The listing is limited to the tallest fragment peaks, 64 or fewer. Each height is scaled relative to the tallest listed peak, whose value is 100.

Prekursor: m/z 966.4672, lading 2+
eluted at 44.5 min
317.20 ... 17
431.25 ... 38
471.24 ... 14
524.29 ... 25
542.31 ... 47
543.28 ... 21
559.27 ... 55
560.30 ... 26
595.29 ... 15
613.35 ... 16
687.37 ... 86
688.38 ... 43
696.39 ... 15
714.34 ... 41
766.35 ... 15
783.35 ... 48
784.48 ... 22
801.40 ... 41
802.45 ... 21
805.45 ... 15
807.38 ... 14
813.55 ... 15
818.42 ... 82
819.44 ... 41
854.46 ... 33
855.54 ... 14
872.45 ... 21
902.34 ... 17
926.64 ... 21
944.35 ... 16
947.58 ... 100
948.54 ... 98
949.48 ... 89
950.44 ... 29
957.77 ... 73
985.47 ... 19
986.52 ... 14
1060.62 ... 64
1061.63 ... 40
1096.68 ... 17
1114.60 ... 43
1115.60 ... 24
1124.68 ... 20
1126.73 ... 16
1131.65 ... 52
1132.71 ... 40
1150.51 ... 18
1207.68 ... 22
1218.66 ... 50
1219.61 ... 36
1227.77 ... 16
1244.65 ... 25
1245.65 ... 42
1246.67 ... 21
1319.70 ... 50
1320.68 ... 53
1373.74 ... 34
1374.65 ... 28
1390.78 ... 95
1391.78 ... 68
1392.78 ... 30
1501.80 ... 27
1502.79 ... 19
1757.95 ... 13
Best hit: AAN[Deamidated]AGGVATSALEMQQNAAR, 0.90
Formula: C77H130N26O30S
Theoretical neutral mass: 1930.9167 Da
Precursor error: +1.6 ppm
Share of listed intensity explained: 73%
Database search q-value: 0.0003
Precursor neutral mass: 1930.920 Da
Matched peaks:
* 317.20 = y3
* 431.25 = y4
* 524.29 = b7-H2O
* 542.31 = b7
* 543.28 = b7 iso1
* 559.27 = y5
* 560.30 = y5 iso1
* 595.29 = b8-H2O
* 613.35 = b8
* 687.37 = y6
* 688.38 = y6 iso1
* 696.39 = b9-H2O
* 714.34 = b9
* 801.40 = b10
* 802.45 = b10 iso1
* 818.42 = y7
* 819.44 = y7 iso1
* 854.46 = b11-H2O
* 855.54 = b11-H2O iso1
* 872.45 = b11
* 947.58 = y8
* 957.77 = p-H2O^2
* 985.47 = b12
* 986.52 = b12 iso1
* 1060.62 = y9
* 1061.63 = y9 iso1
* 1096.68 = b13-H2O
* 1114.60 = b13
* 1115.60 = b13 iso1
* 1131.65 = y10
* 1132.71 = y10 iso1
* 1218.66 = y11
* 1219.61 = y11 iso1
* 1245.65 = b14
* 1246.67 = b14 iso1
* 1319.70 = y12
* 1373.74 = b15
* 1374.65 = b15 iso1
* 1390.78 = y13
* 1391.78 = y13 iso1
* 1501.80 = b16
* 1502.79 = b16 iso1
* 1757.95 = b19

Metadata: The sample comes from Cutibacterium granulosum DSM 20700. For digestion, trypsin was used. For these measurements the instrument was Orbitrap Fusion Lumos and fragmentation was done by CID. MS2 resolution: low (0.5 m/z tolerance).